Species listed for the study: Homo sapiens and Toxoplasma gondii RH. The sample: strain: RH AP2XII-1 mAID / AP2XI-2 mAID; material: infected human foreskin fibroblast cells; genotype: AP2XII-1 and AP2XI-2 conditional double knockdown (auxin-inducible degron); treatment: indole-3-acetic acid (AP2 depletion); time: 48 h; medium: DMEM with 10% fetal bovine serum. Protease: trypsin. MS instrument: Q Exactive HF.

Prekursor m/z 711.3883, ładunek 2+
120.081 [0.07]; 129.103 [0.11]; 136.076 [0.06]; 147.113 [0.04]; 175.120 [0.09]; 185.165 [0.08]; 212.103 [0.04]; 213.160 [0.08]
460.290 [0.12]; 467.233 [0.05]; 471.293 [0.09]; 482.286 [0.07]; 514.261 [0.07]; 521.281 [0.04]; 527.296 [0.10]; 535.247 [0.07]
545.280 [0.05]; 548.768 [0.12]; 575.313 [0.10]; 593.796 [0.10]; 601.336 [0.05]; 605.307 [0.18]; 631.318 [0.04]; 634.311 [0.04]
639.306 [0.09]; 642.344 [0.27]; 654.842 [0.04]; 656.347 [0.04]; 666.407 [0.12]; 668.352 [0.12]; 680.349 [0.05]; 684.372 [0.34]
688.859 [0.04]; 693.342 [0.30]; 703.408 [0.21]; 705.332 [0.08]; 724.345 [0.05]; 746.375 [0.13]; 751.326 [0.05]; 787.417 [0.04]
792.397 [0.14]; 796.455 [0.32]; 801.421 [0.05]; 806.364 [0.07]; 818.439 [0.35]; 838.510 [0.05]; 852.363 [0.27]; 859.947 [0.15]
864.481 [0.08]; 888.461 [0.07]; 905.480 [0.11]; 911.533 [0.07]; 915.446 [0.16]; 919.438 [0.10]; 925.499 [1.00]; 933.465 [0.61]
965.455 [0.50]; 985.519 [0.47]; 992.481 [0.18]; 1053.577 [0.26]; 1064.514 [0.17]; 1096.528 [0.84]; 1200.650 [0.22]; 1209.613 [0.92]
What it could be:
  LVLYDDKDTALR (confidence 0.99)
Modifications: none
Chemical formula: C63H104N16O21
Calculated mass: 1420.7562 Da
Share of listed intensity explained: 38%
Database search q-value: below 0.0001
Neutral mass: 1420.762 Da
Order not fixed by the main ion series: T9-L11
Fragment assignments: 175.120 (y(1)) | 460.290 (y(4)) | 575.313 (y(5)) | 703.408 (y(6)) | 818.439 (y(7)) | 933.465 (y(8)) | 467.233 (y(8)++) | 1096.528 (y(9)) | 548.768 (y(9)++) | 1209.613 (y(10)) | 605.307 (y(10)++) | 654.842 (y(11)++) | 213.160 (b(2)) | 801.421 (y(7)-NH3) | 915.446 (y(8)-H2O) | 471.293 (b(4)-H2O) | 185.165 (a(2)) | 136.076 (imm Y)